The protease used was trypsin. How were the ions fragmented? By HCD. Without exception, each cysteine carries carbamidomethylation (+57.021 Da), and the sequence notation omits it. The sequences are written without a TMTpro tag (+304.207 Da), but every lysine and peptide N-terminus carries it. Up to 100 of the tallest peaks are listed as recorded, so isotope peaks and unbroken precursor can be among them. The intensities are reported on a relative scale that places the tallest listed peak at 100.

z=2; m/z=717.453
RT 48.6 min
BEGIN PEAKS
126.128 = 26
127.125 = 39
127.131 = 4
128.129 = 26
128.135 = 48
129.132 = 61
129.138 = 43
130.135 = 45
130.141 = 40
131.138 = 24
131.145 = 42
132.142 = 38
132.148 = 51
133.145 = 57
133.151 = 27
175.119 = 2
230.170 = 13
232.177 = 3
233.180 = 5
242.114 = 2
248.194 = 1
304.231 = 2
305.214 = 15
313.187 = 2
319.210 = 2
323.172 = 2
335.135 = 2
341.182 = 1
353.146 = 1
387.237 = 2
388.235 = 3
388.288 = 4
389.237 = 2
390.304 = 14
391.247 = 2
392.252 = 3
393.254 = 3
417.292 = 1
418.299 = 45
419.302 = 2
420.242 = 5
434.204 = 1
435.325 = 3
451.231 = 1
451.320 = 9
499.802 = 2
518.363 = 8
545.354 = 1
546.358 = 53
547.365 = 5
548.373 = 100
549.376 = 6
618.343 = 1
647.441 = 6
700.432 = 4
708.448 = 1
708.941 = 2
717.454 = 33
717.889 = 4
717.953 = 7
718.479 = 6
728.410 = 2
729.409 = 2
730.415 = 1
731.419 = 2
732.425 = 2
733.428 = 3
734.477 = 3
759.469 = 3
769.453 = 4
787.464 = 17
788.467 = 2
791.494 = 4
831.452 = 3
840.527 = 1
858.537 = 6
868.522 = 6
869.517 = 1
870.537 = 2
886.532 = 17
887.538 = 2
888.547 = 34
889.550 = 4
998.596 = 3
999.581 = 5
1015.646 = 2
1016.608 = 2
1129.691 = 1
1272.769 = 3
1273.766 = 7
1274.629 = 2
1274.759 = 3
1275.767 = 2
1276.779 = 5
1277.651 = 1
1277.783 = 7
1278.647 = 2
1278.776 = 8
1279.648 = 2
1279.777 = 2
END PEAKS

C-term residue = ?
That is lysine (K).

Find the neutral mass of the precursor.
The value is 1432.891 Da, the product of (m/z − 1.00728) and 2.

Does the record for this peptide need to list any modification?
None.

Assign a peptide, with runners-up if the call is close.
LQPGSVPK
Est. probability: 0.99
Could also be: none

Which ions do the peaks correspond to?
* 548.37 = y2
* 129.13 = reporter
* 133.15 = reporter
* 546.36 = b2
* 132.15 = reporter
* 128.14 = reporter
* 130.14 = reporter
* 418.30 = b1
* 129.14 = reporter
* 131.15 = reporter
* 130.14 = reporter
* 127.13 = reporter
* 132.14 = reporter
* 888.55 = y6
* 717.45 = precursor++
* 133.15 = reporter
* 126.13 = reporter
* 128.13 = reporter
* 131.14 = reporter
* 886.53 = b6
* 787.46 = b5
* 305.21 = tag ion
* 390.30 = a1
* 451.32 = y1
* 518.36 = a2
* 717.95 = precursor++ M+1
* 868.52 = b6-H2O
* 858.54 = a6
* 549.38 = y2 M+1
* 647.44 = y3
* 547.37 = b2 M+1
* 999.58 = y7-NH3
* 889.55 = y6 M+1
* 769.45 = b5-H2O
* 791.49 = y5
* 127.13 = reporter
* 700.43 = b4
* 998.60 = y7-H2O
* 734.48 = y4
* 759.47 = a5
* 887.54 = b6 M+1
* 499.80 = y7-H2O++
* 708.94 = precursor-NH3++
* 419.30 = b1 M+1
* 1016.61 = y7
* 788.47 = b5 M+1
* 870.54 = y6-H2O
* 242.11 = int(PGS)
* 341.18 = int(PGSV)
* 708.45 = precursor-H2O++

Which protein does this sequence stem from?
Calponin-2 (CNN2, Q99439, Homo sapiens), residues 67 to 74.

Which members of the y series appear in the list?
y1, y2, y3, y4, y5, y6 and y7.

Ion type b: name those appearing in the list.
b1, b2, b4, b5 and b6.

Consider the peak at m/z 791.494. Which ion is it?
m/z 791.494 is identified as y5, representing the last 5 residues (GSVPK), charge 1+.